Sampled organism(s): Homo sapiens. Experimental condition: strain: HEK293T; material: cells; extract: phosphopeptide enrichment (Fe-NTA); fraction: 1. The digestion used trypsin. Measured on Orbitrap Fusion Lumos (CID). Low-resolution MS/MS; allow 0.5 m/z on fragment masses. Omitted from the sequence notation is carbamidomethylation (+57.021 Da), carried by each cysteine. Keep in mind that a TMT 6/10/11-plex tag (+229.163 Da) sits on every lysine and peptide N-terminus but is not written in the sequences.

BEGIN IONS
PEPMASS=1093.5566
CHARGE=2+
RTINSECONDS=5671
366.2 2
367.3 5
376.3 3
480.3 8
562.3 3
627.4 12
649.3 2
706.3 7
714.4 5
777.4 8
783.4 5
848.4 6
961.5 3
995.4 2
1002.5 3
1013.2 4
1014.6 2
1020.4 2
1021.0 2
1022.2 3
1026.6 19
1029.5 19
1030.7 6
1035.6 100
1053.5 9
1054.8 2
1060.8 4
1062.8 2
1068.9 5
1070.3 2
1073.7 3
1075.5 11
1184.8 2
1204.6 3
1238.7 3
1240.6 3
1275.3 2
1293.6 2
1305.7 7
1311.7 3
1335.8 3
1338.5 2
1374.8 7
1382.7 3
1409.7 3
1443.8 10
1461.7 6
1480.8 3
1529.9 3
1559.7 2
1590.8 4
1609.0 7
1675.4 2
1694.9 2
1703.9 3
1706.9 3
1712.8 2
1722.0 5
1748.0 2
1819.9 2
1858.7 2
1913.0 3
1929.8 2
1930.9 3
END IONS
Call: HLFSS(ph)TENLAAGSWK (90%)
Modifications: phosphorylation on S5; Theoretical neutral mass: 2185.0975 Da; Error: +0.5 ppm; Intensity explained: 35%; Backbone bonds with an ion: 14 of 14; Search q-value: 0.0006; Order not fixed by the main ion series: none
Annotation:
367.3	b1
376.3	y1
480.3	b2
562.3	y2
627.4	b3
649.3	y3
706.3	y4
714.4	b4
777.4	y5
783.4	b5-H3PO4
848.4	y6
961.5	y7
1075.5	y8
1204.6	y9
1240.6	b9-H3PO4
1305.7	y10
1311.7	b10-H3PO4
1338.5	b9
1374.8	y11-H3PO4
1382.7	b11-H3PO4
1409.7	b10
1461.7	y12-H3PO4
1480.8	b11
1559.7	y12
1706.9	y13
1712.8	b14-H3PO4
1722.0	y14-H3PO4
1819.9	y14